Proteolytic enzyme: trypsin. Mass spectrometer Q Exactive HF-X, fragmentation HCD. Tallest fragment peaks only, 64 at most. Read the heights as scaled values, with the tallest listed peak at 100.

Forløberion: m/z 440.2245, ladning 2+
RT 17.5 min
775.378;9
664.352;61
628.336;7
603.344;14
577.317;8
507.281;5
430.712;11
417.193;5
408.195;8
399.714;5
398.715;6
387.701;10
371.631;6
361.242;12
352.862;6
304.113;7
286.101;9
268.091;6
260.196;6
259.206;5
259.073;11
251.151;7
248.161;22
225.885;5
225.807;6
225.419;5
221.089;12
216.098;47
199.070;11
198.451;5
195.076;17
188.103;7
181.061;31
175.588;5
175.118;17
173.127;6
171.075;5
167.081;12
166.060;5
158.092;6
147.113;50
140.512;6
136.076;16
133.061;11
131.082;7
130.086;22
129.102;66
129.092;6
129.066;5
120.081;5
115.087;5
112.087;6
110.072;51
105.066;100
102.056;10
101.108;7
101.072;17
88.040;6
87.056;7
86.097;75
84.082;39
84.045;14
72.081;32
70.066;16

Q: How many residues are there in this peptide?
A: Peptide length = 8 residues.

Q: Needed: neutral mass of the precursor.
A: A neutral mass of 878.434 Da follows from (m/z − 1.00728) × 2.

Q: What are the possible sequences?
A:
#1 SQSSELTK | 99%

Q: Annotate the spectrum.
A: 84.045 -> immonium E-H2O, 84.082 -> immonium K-NH3, 86.097 -> immonium L/I, 101.072 -> immonium Q, 101.108 -> immonium K, 102.056 -> immonium E, 129.102 -> y1-H2O, 130.086 -> y1-NH3, 147.113 -> y1, 188.103 -> a2, 199.070 -> b2-NH3, 216.098 -> b2, 248.161 -> y2, 286.101 -> b3-NH3, 304.113 -> internal SSE, 361.242 -> y3, 387.701 -> y7-H2O++, 577.317 -> y5, 664.352 -> y6, 775.378 -> y7-NH3

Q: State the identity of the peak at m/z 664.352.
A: You are looking at y6 at m/z 664.352, which corresponds to the last 6 residues (SSELTK), charge 1+.

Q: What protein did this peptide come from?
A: HBS1-like protein (HBS1L, Q9Y450), residues 456 to 463.

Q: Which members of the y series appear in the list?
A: y1, y2, y3, y5 and y6.

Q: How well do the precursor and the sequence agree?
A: Error in ppm: -0.1 (calculated m/z 440.2245).